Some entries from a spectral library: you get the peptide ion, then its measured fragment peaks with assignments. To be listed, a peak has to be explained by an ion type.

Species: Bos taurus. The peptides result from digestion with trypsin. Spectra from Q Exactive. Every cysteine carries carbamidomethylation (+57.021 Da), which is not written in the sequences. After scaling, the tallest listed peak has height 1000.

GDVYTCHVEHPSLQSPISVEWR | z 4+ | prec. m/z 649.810
mz:183.148 ab:78 [int PI-CO]
mz:185.091 ab:33 [int PS]
mz:187.107 ab:47 [int SV]
mz:211.143 ab:33 [int PI]
mz:272.123 ab:78 [b3]
mz:280.165 ab:43 [int PSL-H2O]
mz:298.175 ab:54 [int PSL]
mz:316.150 ab:19 [int SVE]
mz:344.171 ab:71 [y2-NH3]
mz:361.197 ab:302 [y2]
mz:426.234 ab:30 [int PSLQ]
mz:490.239 ab:166 [y3]
mz:589.307 ab:159 [y4]
mz:599.748 ab:35 [b10^2]
mz:676.339 ab:1000 [y5]
mz:682.786 ab:45 [b12-H2O^2]
mz:691.792 ab:59 [b12^2]
mz:692.290 ab:62 [b12^2 iso1]
mz:739.327 ab:67 [b13-H2O^2]
mz:748.333 ab:73 [b13^2]
mz:789.424 ab:144 [y6]
mz:812.362 ab:113 [b14^2]
mz:833.315 ab:34 [b7]
mz:846.871 ab:193 [b15-H2O^2]
mz:855.873 ab:111 [b15^2]
mz:886.474 ab:122 [y7]
mz:932.390 ab:54 [b8]
mz:973.506 ab:47 [y8]
mz:1061.428 ab:80 [b9]
mz:1170.494 ab:50 [a10]
mz:1198.490 ab:107 [b10]
Est. probability: 0.99